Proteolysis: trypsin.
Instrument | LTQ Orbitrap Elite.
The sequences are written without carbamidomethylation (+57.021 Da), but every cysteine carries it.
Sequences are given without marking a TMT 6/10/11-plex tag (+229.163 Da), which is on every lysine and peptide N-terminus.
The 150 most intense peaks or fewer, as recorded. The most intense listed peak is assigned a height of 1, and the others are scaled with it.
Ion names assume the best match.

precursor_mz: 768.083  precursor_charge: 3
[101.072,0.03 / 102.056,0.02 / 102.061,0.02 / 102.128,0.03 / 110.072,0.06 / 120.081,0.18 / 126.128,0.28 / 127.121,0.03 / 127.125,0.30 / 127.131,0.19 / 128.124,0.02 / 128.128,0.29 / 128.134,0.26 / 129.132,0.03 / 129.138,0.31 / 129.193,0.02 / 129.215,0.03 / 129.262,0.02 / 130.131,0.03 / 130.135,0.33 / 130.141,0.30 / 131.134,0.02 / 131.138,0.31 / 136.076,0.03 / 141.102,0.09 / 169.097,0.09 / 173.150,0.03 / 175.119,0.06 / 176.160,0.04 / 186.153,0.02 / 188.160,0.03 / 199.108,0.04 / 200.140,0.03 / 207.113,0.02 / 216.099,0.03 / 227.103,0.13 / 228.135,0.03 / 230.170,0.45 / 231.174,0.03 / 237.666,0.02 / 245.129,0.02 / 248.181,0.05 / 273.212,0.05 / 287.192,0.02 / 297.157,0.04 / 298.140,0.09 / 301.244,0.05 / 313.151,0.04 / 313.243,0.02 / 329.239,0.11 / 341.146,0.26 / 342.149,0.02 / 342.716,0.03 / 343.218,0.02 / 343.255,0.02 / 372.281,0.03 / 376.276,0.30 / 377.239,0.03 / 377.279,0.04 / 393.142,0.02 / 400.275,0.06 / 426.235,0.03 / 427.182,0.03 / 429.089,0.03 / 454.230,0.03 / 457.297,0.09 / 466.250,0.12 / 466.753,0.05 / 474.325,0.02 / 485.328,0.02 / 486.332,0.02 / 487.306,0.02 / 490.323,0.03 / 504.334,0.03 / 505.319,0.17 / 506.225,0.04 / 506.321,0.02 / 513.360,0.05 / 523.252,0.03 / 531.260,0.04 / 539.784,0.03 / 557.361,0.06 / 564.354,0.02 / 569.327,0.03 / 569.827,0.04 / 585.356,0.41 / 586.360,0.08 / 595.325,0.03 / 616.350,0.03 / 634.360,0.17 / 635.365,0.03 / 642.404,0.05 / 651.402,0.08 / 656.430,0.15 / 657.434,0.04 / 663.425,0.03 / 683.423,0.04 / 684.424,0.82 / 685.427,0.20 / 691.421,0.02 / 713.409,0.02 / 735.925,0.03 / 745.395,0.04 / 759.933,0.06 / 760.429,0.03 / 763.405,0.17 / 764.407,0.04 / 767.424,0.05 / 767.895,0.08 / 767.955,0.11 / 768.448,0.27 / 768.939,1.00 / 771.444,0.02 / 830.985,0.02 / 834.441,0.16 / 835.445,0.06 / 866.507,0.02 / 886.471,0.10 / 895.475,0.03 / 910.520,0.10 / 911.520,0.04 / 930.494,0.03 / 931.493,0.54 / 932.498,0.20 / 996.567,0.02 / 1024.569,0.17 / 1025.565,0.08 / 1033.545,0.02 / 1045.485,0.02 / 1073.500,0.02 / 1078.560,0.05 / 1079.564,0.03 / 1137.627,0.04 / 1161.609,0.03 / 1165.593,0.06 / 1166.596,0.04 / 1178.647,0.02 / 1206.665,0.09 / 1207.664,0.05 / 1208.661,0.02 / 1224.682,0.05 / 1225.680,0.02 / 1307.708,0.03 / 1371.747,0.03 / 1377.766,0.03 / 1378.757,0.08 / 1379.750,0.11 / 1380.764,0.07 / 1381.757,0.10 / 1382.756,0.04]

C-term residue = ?
Lysine, written K.

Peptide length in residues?
A total of 16 residues.

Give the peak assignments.
b4+ at 684.42, y6+ at 931.49, cleaved tag at 230.17, b3+ at 585.36, reporter ion at 130.14, reporter ion at 131.14, reporter ion at 129.14, reporter ion at 130.14, reporter ion at 127.13, y1+ at 376.28, reporter ion at 128.13, reporter ion at 126.13, reporter ion at 128.13, int(PEN) at 341.15, y6+ iso1 at 932.50, b4+ iso1 at 685.43, reporter ion at 127.13, imm(F) at 120.08, y3+ at 634.36, y2+ at 505.32, y4+ at 763.41, b7+ at 1024.57, y5+ at 834.44, a4+ at 656.43, int(PE) at 227.10, y6++ at 466.25, b1+ at 329.24, b6+ at 910.52, int(PA) at 169.10, int(PA-CO) at 141.10, b2+ at 457.30, int(PAE) at 298.14, b9-H2O+ at 1206.67, b3+ iso1 at 586.36, b7+ iso1 at 1025.57, y5+ iso1 at 835.45, y8+ at 1165.59, a3+ at 557.36, a1+ at 301.24, b9-H2O+ iso1 at 1207.66, y6++ iso1 at 466.75, y7+ at 1078.56, b9+ at 1224.68, y4-H2O+ at 745.40, int(PE-CO) at 199.11, a4+ iso1 at 657.43, y4+ iso1 at 764.41, y8+ iso1 at 1166.60, b6+ iso1 at 911.52, y1+ iso1 at 377.28, reporter ion at 129.13, cleaved tag iso1 at 231.17, int(QVPE) at 454.23, y7++ at 539.78, y7+ iso1 at 1079.56, b10+ at 1371.75, y3-H2O+ at 616.35, imm(Q) at 101.07, int(PAEE) at 427.18, int(QV) at 228.14, int(QV-CO) at 200.14, y3+ iso1 at 635.37, reporter ion at 127.12, reporter ion at 130.13, imm(E) at 102.06, reporter ion at 131.13, y2-H2O+ at 487.31, reporter ion at 128.12, int(PEN) iso1 at 342.15, y2+ iso1 at 506.32, int(FP) at 245.13, a7+ at 996.57, b9+ iso1 at 1225.68, b9-H2O+ iso2 at 1208.66

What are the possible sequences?
VQQVPENISFPAEEEK
Match confidence: 0.99

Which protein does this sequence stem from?
Isoleucine--tRNA ligase, cytoplasmic (Iars1, F1LS86), residues 2 to 17.

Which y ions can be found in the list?
y1, y2, y3, y4, y5, y6, y7 and y8.

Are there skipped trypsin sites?
It has none.

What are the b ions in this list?
b1, b2, b3, b4, b6, b7, b9 and b10.